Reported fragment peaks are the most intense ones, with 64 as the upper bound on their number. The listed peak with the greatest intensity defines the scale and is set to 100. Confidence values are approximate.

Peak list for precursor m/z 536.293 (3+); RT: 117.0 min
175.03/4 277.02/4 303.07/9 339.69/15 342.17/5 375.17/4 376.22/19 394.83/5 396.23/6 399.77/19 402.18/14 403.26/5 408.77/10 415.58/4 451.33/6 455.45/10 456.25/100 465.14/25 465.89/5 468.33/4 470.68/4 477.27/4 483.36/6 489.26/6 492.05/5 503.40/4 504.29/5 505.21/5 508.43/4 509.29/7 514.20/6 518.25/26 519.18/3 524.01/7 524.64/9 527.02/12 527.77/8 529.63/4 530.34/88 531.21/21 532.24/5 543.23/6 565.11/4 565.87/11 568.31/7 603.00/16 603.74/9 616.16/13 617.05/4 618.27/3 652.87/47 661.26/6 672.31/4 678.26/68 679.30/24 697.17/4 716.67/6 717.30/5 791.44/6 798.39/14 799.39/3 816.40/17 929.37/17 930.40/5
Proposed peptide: [TMT6plex]-EALEGSLFEVQR
P(correct): 0.99
Alternatives: n/a
Modified residues: a TMT 6/10/11-plex tag on the N-terminus | Formula: C68[13C]4H116N17[15N]O23 | Theoretical neutral mass: 1605.8565 Da | Share of listed intensity explained: 69% | Cleavages seen: 8 of 11 | From protein: Rootletin (CROCC, Q5TZA2) | Protein positions: 907-918 | Protein's organism: Homo sapiens
Fragment matches: 175.03 (y_1) | 303.07 (y_2) | 402.18 (y_3) | 531.21 (y_4) | 678.26 (y_5) | 339.69 (y_5^2) | 791.44 (y_6) | 396.23 (y_6^2) | 468.33 (y_8^2) | 543.23 (b_3) | 672.31 (b_4) | 816.40 (b_6) | 408.77 (b_6^2) | 929.37 (b_7) | 465.14 (b_7^2) | 603.74 (b_9^2) | 652.87 (b_10^2) | 514.20 (y_4-NH3) | 661.26 (y_5-NH3) | 798.39 (b_6-H2O) | 399.77 (b_6-H2O^2) | 456.25 (b_7-H2O^2) | 530.34 (prec-H2O^3) | 403.26 (y_3 13C) | 532.24 (y_4 13C) | 679.30 (y_5 13C) | 799.39 (b_6-H2O 13C) | 930.40 (b_7 13C)

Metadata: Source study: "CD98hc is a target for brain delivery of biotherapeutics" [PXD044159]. The sample was sourced from Homo sapiens. Cleaved with trypsin. Precursors were fragmented using CID; instrument: Orbitrap Fusion. Fragments were measured at unit resolution, so match them within 0.5 m/z.